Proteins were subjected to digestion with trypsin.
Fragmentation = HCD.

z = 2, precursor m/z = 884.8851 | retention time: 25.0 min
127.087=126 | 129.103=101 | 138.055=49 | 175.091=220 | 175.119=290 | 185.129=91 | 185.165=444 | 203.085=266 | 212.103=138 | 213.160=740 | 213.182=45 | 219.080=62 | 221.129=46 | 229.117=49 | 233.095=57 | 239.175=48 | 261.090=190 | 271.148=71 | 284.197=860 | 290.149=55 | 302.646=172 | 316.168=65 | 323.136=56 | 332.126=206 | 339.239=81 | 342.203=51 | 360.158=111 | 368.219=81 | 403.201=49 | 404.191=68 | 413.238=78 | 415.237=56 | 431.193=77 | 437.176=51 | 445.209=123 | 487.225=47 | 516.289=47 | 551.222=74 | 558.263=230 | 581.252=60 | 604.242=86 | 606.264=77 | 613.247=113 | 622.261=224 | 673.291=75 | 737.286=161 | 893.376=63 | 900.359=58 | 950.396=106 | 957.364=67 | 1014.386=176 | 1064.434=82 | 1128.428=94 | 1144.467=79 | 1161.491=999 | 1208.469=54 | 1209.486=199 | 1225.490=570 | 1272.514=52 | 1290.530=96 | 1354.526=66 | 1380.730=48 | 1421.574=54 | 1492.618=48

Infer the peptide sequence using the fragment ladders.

A neutral mass of 1767.756 Da follows from the precursor at m/z 884.8851 with charge 2+.

y ions read from the C-terminal end; the starting point is water plus a proton (19.018):
y1 175.119: +156.101 = R
y2 290.149: +115.030 = D
y3 404.191: +114.042 = N
y4 551.222: +147.031 = M(+15.99)
y5 622.261: +71.039 = A
y6 737.286: +115.025 = D
y7 900.359: +163.073 = Y
y8 957.364: +57.005 = G
y9 1014.386: +57.022 = G
y10 1128.428: +114.042 = N
y11 1225.490: +97.062 = P
y12 1354.526: +129.036 = E
Subtracting the last y ion from MH+: 414.24 = an unassigned stretch

b series | from N-terminus | start H+ (1.007):
b2 213.160: +212.153 = a gap that may be L/I + V (this step gives no order)
b3 284.197: +71.037 = A
b4 415.237: +131.040 = M

Reading, N- to C-terminus: <212.153>AMEPNGGYDAM[Oxidation]NDR (unresolved stretches are given as masses).

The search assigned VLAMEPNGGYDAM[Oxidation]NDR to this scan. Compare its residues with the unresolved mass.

The gap of 212.153 is VL, calculated 212.152.
The whole peptide comes to 1767.756 Da, against 1767.756 measured.

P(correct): 0.99
Annotated peaks:
AM-CO internal: 175.091
y1: 175.119
LA internal: 185.129
a2: 185.165
AM internal: 203.085
PN internal: 212.103
b2: 213.160
AM[Oxidation] internal: 219.080
ME-CO internal: 233.095
ME internal: 261.090
b3: 284.197
y2: 290.149
LAM internal: 316.168
AME internal: 332.126
y3: 404.191
b4: 415.237
LAME internal: 445.209
y4-CH4SO: 487.225
y4: 551.222
y5-CH4SO: 558.263
y11-CH4SO++: 581.252
y5-H2O: 604.242
y11++: 613.247
y5: 622.261
y6-CH4SO: 673.291
y6: 737.286
y8-CH4SO: 893.376
y7: 900.359
y9-CH4SO: 950.396
y8: 957.364
y9: 1014.386
y10-CH4SO: 1064.434
y10: 1128.428
y11-CH4SO: 1161.491
y11-NH3: 1208.469
y11: 1225.490
y12-CH4SO: 1290.530
y12: 1354.526
y13-CH4SO: 1421.574
y14-CH4SO: 1492.618